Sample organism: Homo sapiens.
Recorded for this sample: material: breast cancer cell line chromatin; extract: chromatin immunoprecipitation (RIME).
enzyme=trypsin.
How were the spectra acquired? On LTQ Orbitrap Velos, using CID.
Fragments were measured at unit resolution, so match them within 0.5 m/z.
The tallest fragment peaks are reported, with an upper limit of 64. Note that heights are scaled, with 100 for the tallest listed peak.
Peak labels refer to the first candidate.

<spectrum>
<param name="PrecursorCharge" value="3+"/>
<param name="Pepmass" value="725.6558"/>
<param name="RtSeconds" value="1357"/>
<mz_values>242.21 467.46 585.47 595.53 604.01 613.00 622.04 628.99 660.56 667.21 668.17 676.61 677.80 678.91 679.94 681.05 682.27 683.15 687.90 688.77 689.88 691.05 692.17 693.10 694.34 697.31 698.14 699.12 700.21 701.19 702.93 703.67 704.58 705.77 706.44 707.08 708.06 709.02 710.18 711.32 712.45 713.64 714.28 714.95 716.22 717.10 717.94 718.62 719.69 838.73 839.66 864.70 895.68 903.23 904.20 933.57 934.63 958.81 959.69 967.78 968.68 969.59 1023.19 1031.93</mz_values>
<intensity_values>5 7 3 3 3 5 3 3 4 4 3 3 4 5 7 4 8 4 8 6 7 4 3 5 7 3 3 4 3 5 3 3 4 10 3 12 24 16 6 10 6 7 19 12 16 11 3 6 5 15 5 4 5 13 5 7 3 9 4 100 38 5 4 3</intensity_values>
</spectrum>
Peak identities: 242.21 is b2 | 708.06 is b6 | 838.73 is y16++ | 903.23 is y17++ | 933.57 is y8 | 934.63 is y8 isotope | 958.81 is y18-H2O++ or y18-NH3++ | 967.78 is y18++
Possible identities:
#1 LQEEGEASSTTSPTEETTQK with a sodium ion in place of a proton (+21.982 Da) (unlocalised) [very low]
Measured neutral mass: 2173.946 Da